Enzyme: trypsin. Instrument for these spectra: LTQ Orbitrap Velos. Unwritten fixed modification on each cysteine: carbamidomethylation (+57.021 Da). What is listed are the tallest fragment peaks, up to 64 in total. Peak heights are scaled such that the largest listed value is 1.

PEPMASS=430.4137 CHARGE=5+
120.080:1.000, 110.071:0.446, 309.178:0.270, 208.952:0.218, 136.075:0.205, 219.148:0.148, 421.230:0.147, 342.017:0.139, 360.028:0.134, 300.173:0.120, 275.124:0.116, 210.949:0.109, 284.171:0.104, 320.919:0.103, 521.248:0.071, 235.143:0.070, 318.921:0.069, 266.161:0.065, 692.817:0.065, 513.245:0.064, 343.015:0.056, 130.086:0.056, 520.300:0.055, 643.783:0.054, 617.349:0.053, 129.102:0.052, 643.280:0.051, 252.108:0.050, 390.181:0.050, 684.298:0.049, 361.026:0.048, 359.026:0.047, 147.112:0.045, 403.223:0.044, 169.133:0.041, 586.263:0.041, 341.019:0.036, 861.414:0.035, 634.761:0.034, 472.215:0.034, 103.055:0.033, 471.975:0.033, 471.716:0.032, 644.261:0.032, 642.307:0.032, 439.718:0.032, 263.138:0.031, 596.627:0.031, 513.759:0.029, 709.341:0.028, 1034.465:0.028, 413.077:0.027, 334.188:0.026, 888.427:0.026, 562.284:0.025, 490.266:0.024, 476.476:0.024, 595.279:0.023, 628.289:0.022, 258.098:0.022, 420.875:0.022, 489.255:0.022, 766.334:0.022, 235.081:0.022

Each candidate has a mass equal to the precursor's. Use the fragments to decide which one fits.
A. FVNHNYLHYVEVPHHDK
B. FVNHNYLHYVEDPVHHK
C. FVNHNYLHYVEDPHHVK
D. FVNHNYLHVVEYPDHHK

Pick B, FVNHNYLHYVEDPVHHK. Matches among the b and y ions: 7 for A, 12 for B, 10 for C and 8 for D.

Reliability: firm, 99%
Fragment assignments: Imm-H 110.07, Imm-F 120.08, y1-H2O 129.10, y1-NH3 130.09, Imm-Y 136.08, y1 147.11, a2 219.15, int(YV-CO) 235.14, int(NH) 252.11, int(YV) 263.14, y2-H2O 266.16, int(HH) 275.12, y2 284.17, y5^2+ 309.18, int(PVH) 334.19, y10^3+ 420.88, y3 421.23, b8^2+ 513.25, y4 520.30, y9^2+ 562.28, b9-NH3^2+ 586.26, y14^3+ 596.63, y5 617.35, y7 861.41, b7 888.43